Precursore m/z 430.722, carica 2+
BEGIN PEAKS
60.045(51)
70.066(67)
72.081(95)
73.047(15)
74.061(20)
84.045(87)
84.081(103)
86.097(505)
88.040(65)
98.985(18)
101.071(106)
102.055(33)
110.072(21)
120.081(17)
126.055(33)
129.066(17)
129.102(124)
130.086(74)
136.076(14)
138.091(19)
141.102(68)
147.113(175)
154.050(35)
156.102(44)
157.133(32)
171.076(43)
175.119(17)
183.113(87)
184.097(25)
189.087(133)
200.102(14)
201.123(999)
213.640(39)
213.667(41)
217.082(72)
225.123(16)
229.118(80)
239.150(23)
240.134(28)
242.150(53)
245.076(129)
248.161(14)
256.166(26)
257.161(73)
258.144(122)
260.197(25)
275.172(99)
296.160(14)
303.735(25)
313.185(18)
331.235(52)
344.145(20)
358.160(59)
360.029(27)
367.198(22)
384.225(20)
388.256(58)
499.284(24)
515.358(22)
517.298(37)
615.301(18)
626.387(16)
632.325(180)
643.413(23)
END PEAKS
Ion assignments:
84.045  Imm-E-H2O
84.081  Imm-K-NH3
86.097  Imm-L/I
88.040  a1
101.071  Imm-Q
102.055  Imm-E
129.102  y1-H2O
130.086  y1-NH3
147.113  y1
201.123  a2
217.082  internal DE-CO
229.118  b2
242.150  internal IQ
245.076  internal DE
257.161  y2-H2O
258.144  y2-NH3
275.172  y2
344.145  b3
358.160  internal LDE
388.256  y3
499.284  y4-H2O
517.298  y4
615.301  y5-NH3
632.325  y5
Potential peptides: {"DLDEIQK": "almost certain, 99%"}
Modified residues: none
Elemental formula: C36H61N9O15
Calculated mass: 859.4287 Da
Backbone bonds with an ion: 5 of 6
Source protein: Argininosuccinate synthase (argG, A0A3F3H339)
Position in protein: 42-48
Protein's organism: Fructobacillus tropaeoli
Residues the ladder does not order: D1-L2

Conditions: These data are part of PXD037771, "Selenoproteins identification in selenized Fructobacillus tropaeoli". The sample originates from Fructobacillus tropaeoli. The sample: strain: CRL 2034; material: cell-free extract; medium: MRSf; time: 24 h growth; extract: size-exclusion chromatography selenium peak fraction, trypsin digest. Peptides were generated by digestion with trypsin. Recorded with HCD fragmentation (instrument: Q Exactive HF).